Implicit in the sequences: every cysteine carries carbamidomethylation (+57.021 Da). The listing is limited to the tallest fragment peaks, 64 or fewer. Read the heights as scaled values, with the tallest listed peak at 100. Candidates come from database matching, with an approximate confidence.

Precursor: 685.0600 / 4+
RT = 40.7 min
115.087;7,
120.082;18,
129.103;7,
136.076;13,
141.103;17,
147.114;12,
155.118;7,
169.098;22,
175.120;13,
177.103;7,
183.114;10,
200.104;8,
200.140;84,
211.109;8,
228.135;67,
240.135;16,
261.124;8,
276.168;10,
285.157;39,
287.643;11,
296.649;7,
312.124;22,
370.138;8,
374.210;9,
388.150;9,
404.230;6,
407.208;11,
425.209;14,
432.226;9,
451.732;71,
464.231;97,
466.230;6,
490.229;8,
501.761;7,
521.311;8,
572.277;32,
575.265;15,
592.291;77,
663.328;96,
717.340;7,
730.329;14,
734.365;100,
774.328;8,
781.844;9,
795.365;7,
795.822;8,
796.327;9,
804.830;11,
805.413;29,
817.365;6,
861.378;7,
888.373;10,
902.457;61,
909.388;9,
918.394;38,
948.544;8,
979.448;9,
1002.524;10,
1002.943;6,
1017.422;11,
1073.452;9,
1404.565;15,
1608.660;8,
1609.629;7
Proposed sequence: NLGFGGGSEENKEEGGASDPAAAQGMTR (99%)
Modified residues: none
Formula: C110H173N35O45S
Calculated monoisotopic mass: 2736.2045 Da
Matched intensity: 71%
Taxon: Homo sapiens
Annotation: 175.120 y1; 276.168 y2; 407.208 y3; 464.231 y4; 592.291 y5; 296.649 y5 2+; 663.328 y6; 734.365 y7; 902.457 y9; 451.732 y9 2+; 228.135 b2; 285.157 b3; 432.226 b4; 781.844 b16 2+; 817.365 b17 2+; 918.394 b19 2+; 575.265 y5-NH3; 287.643 y5-H2O 2+; 717.340 y7-NH3; 211.109 b2-NH3; 909.388 b19-H2O 2+; 200.140 a2; 404.230 a4; 141.103 internal PA-CO; 169.098 internal PA; 200.104 internal AQ; 240.135 internal PAA; 120.082 F immonium

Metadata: In terms of species, the sample is from Homo sapiens. Enzymatic digestion was performed using trypsin. The fragmentation method was HCD.